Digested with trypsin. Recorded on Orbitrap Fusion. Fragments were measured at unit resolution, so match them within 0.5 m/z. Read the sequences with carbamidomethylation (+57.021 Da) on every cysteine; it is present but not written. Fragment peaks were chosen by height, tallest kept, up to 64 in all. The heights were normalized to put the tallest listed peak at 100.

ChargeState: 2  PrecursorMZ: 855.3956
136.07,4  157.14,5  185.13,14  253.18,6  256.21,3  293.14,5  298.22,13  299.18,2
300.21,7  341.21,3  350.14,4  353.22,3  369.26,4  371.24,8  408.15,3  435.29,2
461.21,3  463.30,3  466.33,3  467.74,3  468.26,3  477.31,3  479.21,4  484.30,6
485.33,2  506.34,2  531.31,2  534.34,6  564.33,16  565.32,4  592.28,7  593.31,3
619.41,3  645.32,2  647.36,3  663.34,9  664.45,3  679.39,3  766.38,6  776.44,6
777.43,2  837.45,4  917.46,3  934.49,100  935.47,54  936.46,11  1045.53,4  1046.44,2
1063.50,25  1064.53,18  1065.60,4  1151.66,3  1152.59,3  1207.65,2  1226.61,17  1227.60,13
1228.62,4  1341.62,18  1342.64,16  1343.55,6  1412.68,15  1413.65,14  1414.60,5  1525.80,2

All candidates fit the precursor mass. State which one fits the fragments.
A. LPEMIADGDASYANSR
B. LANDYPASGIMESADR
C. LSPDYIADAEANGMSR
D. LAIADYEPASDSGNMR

Select D (LAIADYEPASDSGNMR). In terms of matched b and y ions, the counts are 0 for A, 3 for B, 3 for C and 18 for D.

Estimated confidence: 0.99
Identified fragments:
mz,ion
136.07,imm. Y
185.13,b2
298.22,b3
369.26,b4
466.33,b5-H2O
467.74,y9^2
477.31,y4
484.30,b5
485.33,b5+i
564.33,y5
565.32,y5+i
619.41,a6
647.36,b6
679.39,y6
766.38,y7
776.44,b7
777.43,b7+i
837.45,y8
917.46,y9-NH3
934.49,y9
935.47,y9+i
1045.53,y10-H2O
1063.50,y10
1064.53,y10+i
1226.61,y11
1227.60,y11+i
1341.62,y12
1342.64,y12+i
1412.68,y13
1413.65,y13+i
1525.80,y14